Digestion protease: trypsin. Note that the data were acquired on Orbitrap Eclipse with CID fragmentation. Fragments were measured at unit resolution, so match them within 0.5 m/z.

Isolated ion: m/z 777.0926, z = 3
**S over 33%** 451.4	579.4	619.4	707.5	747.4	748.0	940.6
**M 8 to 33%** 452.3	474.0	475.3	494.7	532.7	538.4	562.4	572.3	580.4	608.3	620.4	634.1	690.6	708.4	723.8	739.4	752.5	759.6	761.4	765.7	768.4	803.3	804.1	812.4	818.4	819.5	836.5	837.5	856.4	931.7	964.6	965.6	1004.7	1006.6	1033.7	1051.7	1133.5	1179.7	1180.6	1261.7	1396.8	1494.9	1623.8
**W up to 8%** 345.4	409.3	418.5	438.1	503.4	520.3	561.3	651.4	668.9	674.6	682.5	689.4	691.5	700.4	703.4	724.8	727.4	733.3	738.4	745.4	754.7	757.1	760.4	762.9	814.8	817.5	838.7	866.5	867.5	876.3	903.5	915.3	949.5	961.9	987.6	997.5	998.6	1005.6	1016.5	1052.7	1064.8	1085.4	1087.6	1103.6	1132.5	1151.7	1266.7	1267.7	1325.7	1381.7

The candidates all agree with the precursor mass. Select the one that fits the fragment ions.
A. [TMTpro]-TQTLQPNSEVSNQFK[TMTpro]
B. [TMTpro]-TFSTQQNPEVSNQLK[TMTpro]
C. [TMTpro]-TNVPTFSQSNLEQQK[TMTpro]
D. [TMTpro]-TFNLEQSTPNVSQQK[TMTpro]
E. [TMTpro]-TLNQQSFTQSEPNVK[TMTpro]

Which one? C, [TMTpro]-TNVPTFSQSNLEQQK[TMTpro]. For the b and y ions, the match counts are 5 for A, 3 for B, 17 for C, 3 for D and 2 for E.

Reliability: 99%
Peak identities: 451.4 = y1 | 579.4 = y2 | 707.5 = y3 | 836.5 = y4 | 949.5 = y5 | 475.3 = y5(2+) | 757.1 = y10(2+) | 856.4 = y12(2+) | 520.3 = b2 | 619.4 = b3 | 817.5 = b5 | 964.6 = b6 | 1051.7 = b7 | 1179.7 = b8 | 1266.7 = b9 | 634.1 = b9(2+) | 747.4 = b11(2+) | 812.4 = b12(2+) | 562.4 = y2-17 | 689.4 = y3-18 | 818.4 = y4-18 | 1261.7 = y8-17 | 503.4 = b2-17 | 738.4 = b11-18(2+) | 452.3 = y1 iso1 | 580.4 = y2 iso1 | 620.4 = b3 iso1 | 708.4 = y3 iso1 | 837.5 = y4 iso1 | 1052.7 = b7 iso1